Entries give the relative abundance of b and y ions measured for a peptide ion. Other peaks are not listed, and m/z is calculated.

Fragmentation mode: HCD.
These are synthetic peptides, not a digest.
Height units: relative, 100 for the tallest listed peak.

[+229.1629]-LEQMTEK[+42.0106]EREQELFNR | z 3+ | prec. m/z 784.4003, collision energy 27
```
175.119[67] y1
289.162[15] y2
343.254[41] b1
436.230[17] y3
472.297[33] b2
546.283[53] y8^2
549.314[62] y4
566.299[5] b7^2
600.355[22] b3
610.805[5] y9^2
678.357[12] y5
695.857[82] y10^2
708.871[27] b9^2
731.396[21] b4
773.393[41] b10^2
806.416[26] y6
810.902[8] y12^2
832.444[13] b5
837.422[14] b11^2
876.423[15] y13^2
901.943[100] b12^2
935.458[15] y7
940.452[29] y14^2
958.485[49] b13^2
961.486[32] b6
1004.973[42] y15^2
1032.020[33] b14^2
1089.041[47] b15^2
1131.592[8] b7
1260.634[15] b8
```

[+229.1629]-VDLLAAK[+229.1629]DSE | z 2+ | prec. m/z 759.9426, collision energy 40
```
329.239[22] b1
444.266[100] b2
557.350[40] b3
585.387[6] b7^2
642.900[23] b8^2
670.434[35] b4
686.416[3] b9^2
707.377[15] y4
741.471[28] b5
778.414[16] y5
812.508[12] b6
849.452[20] y6
962.536[9] y7
1075.620[9] y8
1190.647[7] y9
```

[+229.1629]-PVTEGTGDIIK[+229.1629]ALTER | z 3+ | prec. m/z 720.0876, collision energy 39
```
175.119[69] y1
203.108[4] y3^2
304.162[5] y2
327.223[2] b1
405.209[11] y3
426.291[30] b2
473.798[8] y6^2
518.293[10] y4
527.339[14] b3
530.340[12] y7^2
586.882[100] y8^2
589.330[18] y5
644.395[5] y9^2
656.382[22] b4
672.906[5] y10^2
713.403[11] b5
723.430[6] y11^2
751.941[30] y12^2
785.466[22] b11^2
814.451[6] b6
816.462[8] y13^2
820.985[20] b12^2
866.986[23] y14^2
871.472[4] b7
877.527[10] b13^2
916.520[7] y15^2
928.051[5] b14^2
946.588[7] y6
986.499[42] b8
992.572[22] b15^2
1059.672[5] y7
1099.583[6] b9
1172.756[5] y8
1344.805[4] y10
1502.874[3] y12
```

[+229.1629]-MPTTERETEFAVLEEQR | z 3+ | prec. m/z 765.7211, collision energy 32
```
175.119[40] y1
303.178[100] y2
361.211[80] b1
432.220[40] y3
473.255[20] b6^2
652.821[40] b9^2
674.347[20] y5
753.881[40] y12^2
761.874[40] b11^2
789.401[20] b5
811.408[60] b12^2
844.452[20] y7
867.950[20] b13^2
932.472[40] b14^2
967.976[80] y16^2
991.521[20] y8
996.993[40] b15^2
```

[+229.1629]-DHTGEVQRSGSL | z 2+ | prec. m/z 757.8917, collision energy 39
```
110.071[13] H immonium
219.134[4] y2
345.197[100] b1
434.722[13] b6^2
482.256[28] b2
498.751[11] b7^2
519.289[8] y5
576.802[22] b8^2
583.304[13] b3
585.797[6] y11^2
640.325[17] b4
647.347[7] y6
648.828[4] b10^2
692.344[20] b11^2
746.416[17] y7
769.368[40] b5
868.436[16] b6
875.458[4] y8
932.480[29] y9
996.495[9] b7
1033.527[26] y10
1170.586[67] y11
```

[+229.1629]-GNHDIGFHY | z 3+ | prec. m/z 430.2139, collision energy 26
```
182.081[10] y1
269.650[25] b3^2
287.192[2] b1
319.140[27] y2
327.164[100] b4^2
383.706[13] b5^2
401.235[42] b2
412.217[72] b6^2
444.704[3] y7^2
466.208[3] y3
485.751[15] b7^2
523.230[19] y4
538.294[4] b3
554.280[5] b8^2
636.314[17] y5
653.320[8] b4
751.341[12] y6
766.405[1] b5
823.426[5] b6
970.494[8] b7
```

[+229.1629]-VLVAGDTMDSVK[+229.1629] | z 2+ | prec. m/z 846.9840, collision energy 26
```
329.239[100] b1
376.276[50] y1
442.323[50] b2
541.391[100] b3
562.376[100] y3
784.477[50] b6
1131.592[50] b9
1152.577[50] y9
```

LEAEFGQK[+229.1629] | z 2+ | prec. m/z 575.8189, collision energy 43
```
243.134[100] b2
314.171[21] b3
376.276[84] y1
443.214[2] b4
504.334[25] y2
561.356[92] y3
708.424[50] y4
837.467[11] y5
908.504[9] y6
```

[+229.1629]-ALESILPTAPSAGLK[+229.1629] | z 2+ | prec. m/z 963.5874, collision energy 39
```
301.207[47] b1
376.276[49] y1
414.291[33] b2
489.360[12] y2
543.334[54] b3
546.381[30] y3
617.418[14] y4
630.366[100] b4
704.450[5] y5
743.450[71] b5
801.503[69] y6
856.534[60] b6
872.540[16] y7
953.587[1] b7
973.588[6] y8
1054.635[5] b8
1070.641[58] y9
1125.672[4] b9
1183.725[13] y10
1296.809[2] y11
1383.841[3] y12
1512.883[1] y13
```

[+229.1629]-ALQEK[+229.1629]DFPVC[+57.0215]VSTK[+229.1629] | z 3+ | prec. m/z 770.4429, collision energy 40
```
301.207[31] b1
376.276[29] y1
414.291[18] b2
477.323[19] y2
514.829[5] b5^2
542.350[16] b3
564.355[40] y3
572.342[100] b6^2
645.877[23] b7^2
663.424[16] y4
671.393[13] b4
694.403[10] b8^2
743.937[8] b9^2
819.968[2] y10^2
823.455[27] y5
823.952[5] b10^2
884.489[2] y11^2
922.523[7] y6
948.519[2] y12^2
1005.061[2] y13^2
1019.576[24] y7
1028.651[2] b5
1143.677[14] b6
1166.644[11] y8
1281.671[3] y9
1290.746[3] b7
1486.867[1] b9
```

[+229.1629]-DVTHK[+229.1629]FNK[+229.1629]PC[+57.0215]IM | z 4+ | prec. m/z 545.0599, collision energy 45
```
150.058[18] y1
263.142[5] y2
341.690[48] b4^2
345.197[91] b1
347.215[58] b5^3
396.238[14] b6^3
423.173[3] y3
434.252[31] b7^3
444.266[57] b2
520.226[3] y4
520.319[27] b5^2
545.313[100] b3
553.338[17] b8^3
585.689[2] b9^3
593.853[7] b6^2
639.032[1] b10^3
650.874[15] b7^2
682.372[7] b4
867.483[1] y10^2
877.484[3] y5
1300.741[1] b7
```